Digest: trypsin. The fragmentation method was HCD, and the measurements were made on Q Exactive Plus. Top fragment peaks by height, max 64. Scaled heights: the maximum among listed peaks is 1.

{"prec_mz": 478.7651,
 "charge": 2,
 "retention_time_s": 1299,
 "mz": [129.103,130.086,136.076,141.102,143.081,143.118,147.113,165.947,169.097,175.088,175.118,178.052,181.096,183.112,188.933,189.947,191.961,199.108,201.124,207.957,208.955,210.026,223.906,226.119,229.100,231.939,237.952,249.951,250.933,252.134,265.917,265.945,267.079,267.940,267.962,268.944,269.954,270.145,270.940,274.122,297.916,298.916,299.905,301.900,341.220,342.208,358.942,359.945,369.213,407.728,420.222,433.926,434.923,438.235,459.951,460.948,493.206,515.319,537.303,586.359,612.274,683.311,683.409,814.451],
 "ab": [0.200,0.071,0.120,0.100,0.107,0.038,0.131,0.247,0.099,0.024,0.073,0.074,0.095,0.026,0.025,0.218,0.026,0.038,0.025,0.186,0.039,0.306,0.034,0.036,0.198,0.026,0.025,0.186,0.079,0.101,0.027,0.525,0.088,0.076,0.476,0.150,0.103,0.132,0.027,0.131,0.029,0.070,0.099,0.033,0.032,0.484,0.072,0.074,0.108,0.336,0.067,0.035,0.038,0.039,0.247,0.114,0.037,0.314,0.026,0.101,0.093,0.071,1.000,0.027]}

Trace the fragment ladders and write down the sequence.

Precursor m/z 478.7651, charge 2+, neutral mass 955.516 Da.

From the C-terminus, the y series, with water plus one proton (19.018) as its origin:
y1 147.113: +128.095 = K
y? 515.319: +368.206 = a gap, not read here
y? 586.359: +71.040 = A
y? 683.409: +97.050 = P
y? 814.451: +131.042 = M
What remains between the final y ion and the whole peptide (MH+)? 142.07 = possibly A + A

b ions in order from the N-terminus, measured from a proton (1.007):
b2 143.081: +142.074 = possibly A + A
b3 274.122: +131.041 = M

That gives {142.074}MPA{368.206}K; these steps do not settle the rest.

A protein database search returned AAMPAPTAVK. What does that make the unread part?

142.074 Da is AA, whose residues add up to 142.074.
368.206 Da is PTAV, whose residues add up to 368.206.
Peptide mass: 955.516 Da (calculated).

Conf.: almost certain, 99%
What each peak is:
129.103,y1-H2O
130.086,y1-NH3
143.081,b2
147.113,y1
252.134,internal-APT-H2O
270.145,internal-APT
274.122,b3
342.208,y7²⁺
369.213,internal-PTAV
407.728,y8²⁺
438.235,internal-PAPTA
515.319,y5
537.303,internal-PAPTAV
586.359,y6
683.409,y7
814.451,y8